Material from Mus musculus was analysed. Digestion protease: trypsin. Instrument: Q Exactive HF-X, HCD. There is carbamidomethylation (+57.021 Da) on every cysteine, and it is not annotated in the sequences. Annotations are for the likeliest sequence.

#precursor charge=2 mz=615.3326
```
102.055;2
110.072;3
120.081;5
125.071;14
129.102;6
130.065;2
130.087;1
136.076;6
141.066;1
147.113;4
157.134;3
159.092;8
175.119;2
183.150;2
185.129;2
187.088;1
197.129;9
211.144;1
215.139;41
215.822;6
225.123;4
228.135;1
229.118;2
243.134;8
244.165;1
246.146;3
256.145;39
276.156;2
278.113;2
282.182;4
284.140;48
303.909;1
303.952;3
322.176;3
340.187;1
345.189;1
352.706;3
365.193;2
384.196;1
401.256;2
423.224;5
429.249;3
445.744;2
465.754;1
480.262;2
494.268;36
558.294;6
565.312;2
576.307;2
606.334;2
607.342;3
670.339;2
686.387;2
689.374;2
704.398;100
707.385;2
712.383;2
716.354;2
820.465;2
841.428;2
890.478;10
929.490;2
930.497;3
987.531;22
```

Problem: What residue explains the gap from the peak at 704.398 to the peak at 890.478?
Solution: Taking the difference yields 186.080, in agreement with tryptophan (W), residue mass 186.079.

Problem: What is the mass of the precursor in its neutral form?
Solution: Neutral mass: 1228.651 Da; formula: (m/z − 1.00728) × 2.

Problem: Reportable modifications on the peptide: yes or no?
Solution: None to report.

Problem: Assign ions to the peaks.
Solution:
147.113	y1 +K
276.156	y2 +E
423.224	y3 +F
607.342	y5 +LA
704.398	y6 +P
352.706	y6²⁺
890.478	y7 +W
445.744	y7²⁺
987.531	y8 +P
243.134	b2 +EL
340.187	b3 +P
129.102	y1-H2O
130.087	y1-NH3
686.387	y6-H2O
225.123	b2-H2O
322.176	b3-H2O
102.055	a1
215.139	a2
157.134	int. LA-CO
183.150	int. LP-CO
185.129	int. LA
211.144	int. LP
256.145	int. PW-CO
282.182	int. PLA
284.140	int. PW
429.249	int. PLAF
558.294	int. PLAFE
565.312	int. PWPLA
712.383	int. PWPLAF
120.081	imm(F)
159.092	imm(W)

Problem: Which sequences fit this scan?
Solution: ELPWPLAFEK (prob. 99%)

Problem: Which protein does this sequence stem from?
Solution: Dipeptidyl peptidase 3 (Dpp3, Q99KK7), residues 356 to 365; number of other genes with the same peptide: 1.